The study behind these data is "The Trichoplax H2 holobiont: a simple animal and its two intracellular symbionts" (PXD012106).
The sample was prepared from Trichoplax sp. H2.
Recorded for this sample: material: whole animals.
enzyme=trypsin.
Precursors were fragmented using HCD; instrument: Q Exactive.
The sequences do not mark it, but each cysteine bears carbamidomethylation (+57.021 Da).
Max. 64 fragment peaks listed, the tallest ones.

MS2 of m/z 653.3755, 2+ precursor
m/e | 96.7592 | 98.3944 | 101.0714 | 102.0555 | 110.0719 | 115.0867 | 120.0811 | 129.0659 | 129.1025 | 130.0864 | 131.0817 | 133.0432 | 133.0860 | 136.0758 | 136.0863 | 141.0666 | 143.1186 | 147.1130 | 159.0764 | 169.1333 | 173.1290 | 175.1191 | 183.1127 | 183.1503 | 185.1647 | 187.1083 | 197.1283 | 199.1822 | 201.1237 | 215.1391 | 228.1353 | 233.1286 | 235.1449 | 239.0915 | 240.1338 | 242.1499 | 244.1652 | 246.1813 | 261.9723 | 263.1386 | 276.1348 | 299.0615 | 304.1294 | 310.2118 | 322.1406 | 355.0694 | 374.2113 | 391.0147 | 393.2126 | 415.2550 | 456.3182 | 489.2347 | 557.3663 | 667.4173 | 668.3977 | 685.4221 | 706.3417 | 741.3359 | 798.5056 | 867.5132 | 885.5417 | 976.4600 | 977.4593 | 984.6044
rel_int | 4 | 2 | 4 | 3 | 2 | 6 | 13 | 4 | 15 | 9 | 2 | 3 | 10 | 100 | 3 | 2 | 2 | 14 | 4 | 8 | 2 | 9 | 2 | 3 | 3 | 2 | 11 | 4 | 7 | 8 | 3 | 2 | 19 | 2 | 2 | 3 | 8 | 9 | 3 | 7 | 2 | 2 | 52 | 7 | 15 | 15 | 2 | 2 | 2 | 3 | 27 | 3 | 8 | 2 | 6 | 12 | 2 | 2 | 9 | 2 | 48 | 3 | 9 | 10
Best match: GTYVSIQTPIVK (confidence 99%)
Mods: none
Molecular formula: C60H100N14O18
Share of listed intensity explained: 70%
Bonds covered: 9 of 11
Protein match: Enoyl reductase (ER) domain-containing protein (TRIADDRAFT_25705, B3RYP2)
Position in protein: 245-256
Neutral mass: 1304.736 Da
What each peak is:
147.1130  y1
246.1813  y2
456.3182  y4
557.3663  y5
685.4221  y6
798.5056  y7
885.5417  y8
984.6044  y9
159.0764  b2
322.1406  b3
129.1025  y1-H2O
130.0864  y1-NH3
667.4173  y6-H2O
668.3977  y6-NH3
141.0666  b2-H2O
304.1294  b3-H2O
131.0817  a2
173.1290  internal-SI-CO
183.1127  internal-SI-H2O
187.1083  internal-VS
201.1237  internal-SI
235.1449  internal-YV-CO
242.1499  internal-IQ
263.1386  internal-YV
310.2118  internal-PIV
101.0714  imm Q
136.0758  imm Y